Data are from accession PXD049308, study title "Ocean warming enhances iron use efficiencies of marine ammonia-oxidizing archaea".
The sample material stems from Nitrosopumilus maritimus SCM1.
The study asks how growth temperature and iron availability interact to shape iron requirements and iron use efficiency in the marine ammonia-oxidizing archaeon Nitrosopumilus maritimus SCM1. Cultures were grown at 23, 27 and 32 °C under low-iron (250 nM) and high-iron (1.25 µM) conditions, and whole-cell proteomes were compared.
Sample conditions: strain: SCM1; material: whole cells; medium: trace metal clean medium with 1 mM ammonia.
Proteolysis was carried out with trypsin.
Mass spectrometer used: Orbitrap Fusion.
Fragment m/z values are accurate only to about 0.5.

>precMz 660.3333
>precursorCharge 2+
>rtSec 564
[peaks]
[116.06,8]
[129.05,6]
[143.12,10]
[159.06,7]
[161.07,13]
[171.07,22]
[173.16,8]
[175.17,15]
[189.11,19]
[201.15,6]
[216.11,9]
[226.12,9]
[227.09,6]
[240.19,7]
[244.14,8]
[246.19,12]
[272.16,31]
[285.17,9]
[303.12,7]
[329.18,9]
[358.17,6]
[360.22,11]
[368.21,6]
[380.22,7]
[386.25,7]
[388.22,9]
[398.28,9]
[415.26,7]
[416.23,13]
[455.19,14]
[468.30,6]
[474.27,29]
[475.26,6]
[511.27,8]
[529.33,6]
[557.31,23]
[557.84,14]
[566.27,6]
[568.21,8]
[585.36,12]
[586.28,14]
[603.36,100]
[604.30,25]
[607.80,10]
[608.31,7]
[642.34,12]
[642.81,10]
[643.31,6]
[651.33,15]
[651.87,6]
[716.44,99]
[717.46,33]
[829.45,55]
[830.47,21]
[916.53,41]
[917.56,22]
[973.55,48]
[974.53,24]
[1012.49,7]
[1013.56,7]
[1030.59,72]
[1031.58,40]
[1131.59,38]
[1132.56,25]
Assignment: STTGGSLIENNAR
Match probability: 99%
Formula: C52H90N18O22 | Theoretical neutral mass: 1318.6477 Da | Error: +3.3 ppm | Intensity explained: 73% | Backbone bonds with an ion: 11 of 12 | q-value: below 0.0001 | Source protein: Bifunctional thiamine biosynthesis protein ThiDN (Nmar_0542, A9A225) | Neutral mass: 1318.652 Da | Order not fixed by the main ion series: S1-T2
Explained peaks: y1 = 175.17, y2 = 246.19, y3 = 360.22, y4 = 474.27, y5 = 603.36, y6 = 716.44, y7 = 829.45, y7²⁺ = 415.26, y8 = 916.53, y9 = 973.55, y10 = 1030.59, y11 = 1131.59, y11²⁺ = 566.27, b2 = 189.11, y5-H2O = 585.36, y10-H2O = 1012.49, y11-H2O²⁺ = 557.31, b2-H2O = 171.07, b3-H2O = 272.16, b4-H2O = 329.18, b5-H2O = 386.25, a2 = 161.07, b7-H2O or y5-NH3 = 586.28, prec-H2O²⁺ = 651.33, y4 13C = 475.26, y7 13C = 830.47, y8 13C = 917.56, y9 13C = 974.53, y10 13C = 1031.58, y11 13C = 1132.56